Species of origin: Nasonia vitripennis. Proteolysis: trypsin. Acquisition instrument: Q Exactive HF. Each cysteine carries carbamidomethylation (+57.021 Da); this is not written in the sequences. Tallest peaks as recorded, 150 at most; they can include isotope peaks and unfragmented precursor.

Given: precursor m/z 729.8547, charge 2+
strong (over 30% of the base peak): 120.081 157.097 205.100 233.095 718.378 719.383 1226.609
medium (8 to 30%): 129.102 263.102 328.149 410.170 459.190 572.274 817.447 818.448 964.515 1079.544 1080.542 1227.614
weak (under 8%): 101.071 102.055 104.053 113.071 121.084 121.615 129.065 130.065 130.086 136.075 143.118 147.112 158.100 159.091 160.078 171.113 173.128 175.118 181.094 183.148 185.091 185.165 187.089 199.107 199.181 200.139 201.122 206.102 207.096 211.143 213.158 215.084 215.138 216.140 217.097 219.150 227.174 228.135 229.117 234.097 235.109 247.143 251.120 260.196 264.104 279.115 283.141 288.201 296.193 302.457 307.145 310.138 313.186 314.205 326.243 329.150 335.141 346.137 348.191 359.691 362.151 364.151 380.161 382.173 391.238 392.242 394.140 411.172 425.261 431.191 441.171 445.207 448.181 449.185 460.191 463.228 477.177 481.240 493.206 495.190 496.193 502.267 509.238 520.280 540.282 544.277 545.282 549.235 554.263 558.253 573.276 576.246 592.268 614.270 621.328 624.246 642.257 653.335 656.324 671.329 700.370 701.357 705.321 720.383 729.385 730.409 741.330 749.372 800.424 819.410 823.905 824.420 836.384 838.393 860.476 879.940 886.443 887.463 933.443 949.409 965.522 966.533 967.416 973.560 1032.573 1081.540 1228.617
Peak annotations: 102.055 (imm. E), 104.053 (imm. M), 120.081 (imm. F), 121.084 (imm. F M+1), 129.102 (y1-H2O), 130.086 (y1-NH3), 147.112 (y1), 171.113 (internal-PT-CO), 199.107 (internal-PT), 205.100 (a2), 206.102 (a2 M+1), 215.084 (b2-H2O), 219.150 (internal-FV-CO), 233.095 (b2), 234.097 (b2 M+1), 235.109 (internal-FD-CO), 247.143 (internal-FV), 251.120 (internal-MF-CO), 260.196 (y2), 263.102 (internal-FD), 264.104 (internal-FD M+1), 279.115 (internal-MF), 310.138 (internal-PTE-H2O), 328.149 (internal-PTE), 329.150 (internal-PTE M+1), 359.691 (y6++), 362.151 (b3-H2O), 380.161 (b3), 391.238 (y3), 392.242 (y3 M+1), 394.140 (internal-MFD), 410.170 (internal-FDF), 411.172 (internal-FDF M+1), 459.190 (internal-PTEM), 460.191 (internal-PTEM M+1), 477.177 (b4-H2O), 495.190 (b4), 496.193 (b4 M+1), 502.267 (y4-H2O), 509.238 (internal-FDFV), 520.280 (y4), 572.274 (internal-PTEMI), 573.276 (internal-PTEMI M+1), 621.328 (y5), 624.246 (b5-H2O), 642.257 (b5), 700.370 (y6-H2O), 701.357 (y6-NH3), 718.378 (y6), 719.383 (y6 M+1), 720.383 (y6 M+2), 741.330 (b6), 800.424 (y7-NH3), 817.447 (y7), 818.448 (y7 M+1), 964.515 (y8), 965.522 (y8 M+1), 966.533 (y8 M+2), 1079.544 (y9), 1080.542 (y9 M+1), 1081.540 (y9 M+2), 1226.609 (y10), 1227.614 (y10 M+1), 1228.617 (y10 M+2)
Top candidate: TMFDFVPTEMIK
Probability: 99%
Mods: none | Calculated monoisotopic mass: 1457.6935 Da | Precursor error: +1.0 ppm | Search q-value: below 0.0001 | From protein: Uncharacterized protein (A0A7M7H3I1) | Precursor neutral mass: 1457.695 Da | Residues the ladder does not order: T1-M2